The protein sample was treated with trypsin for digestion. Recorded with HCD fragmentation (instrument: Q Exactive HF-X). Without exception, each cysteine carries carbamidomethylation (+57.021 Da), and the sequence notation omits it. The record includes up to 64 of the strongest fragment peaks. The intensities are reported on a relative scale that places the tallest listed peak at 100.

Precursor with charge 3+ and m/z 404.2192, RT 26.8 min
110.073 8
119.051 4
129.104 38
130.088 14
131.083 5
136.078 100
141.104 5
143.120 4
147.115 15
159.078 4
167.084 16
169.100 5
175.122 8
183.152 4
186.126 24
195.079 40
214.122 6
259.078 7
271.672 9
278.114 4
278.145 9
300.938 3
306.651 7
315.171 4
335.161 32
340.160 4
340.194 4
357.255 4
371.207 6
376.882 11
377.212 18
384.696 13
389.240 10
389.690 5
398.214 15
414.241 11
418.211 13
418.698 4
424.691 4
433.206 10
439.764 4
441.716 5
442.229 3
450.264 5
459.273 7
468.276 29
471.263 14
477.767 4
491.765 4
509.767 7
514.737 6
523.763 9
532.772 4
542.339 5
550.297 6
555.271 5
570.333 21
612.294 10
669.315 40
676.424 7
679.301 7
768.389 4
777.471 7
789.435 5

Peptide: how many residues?
It has 10 residues.

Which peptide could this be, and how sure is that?
QM[+15.9949]GTTYRPLK, probability 0.99

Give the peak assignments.
129.104 → y1-H2O+
130.088 → y1-NH3+
136.078 → Y immonium
147.115 → y1+
259.078 → b2-NH3+
357.255 → y3+
389.240 → y6++
398.214 → prec-H2O+++
418.698 → b7-H2O++
439.764 → y7++
459.273 → y8-H2O++
468.276 → y8++
523.763 → b9-H2O++
532.772 → b9++
676.424 → y5+
777.471 → y6+

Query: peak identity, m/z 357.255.
The ion y3+ accounts for m/z 357.255: the last 3 residues (PLK), charge 1+.

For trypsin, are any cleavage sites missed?
Zero.

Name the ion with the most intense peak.
Peak at m/z 136.078, assigned Y immonium: the immonium ion of tyrosine.

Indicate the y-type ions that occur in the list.
y1, y3, y5, y6, y7 and y8.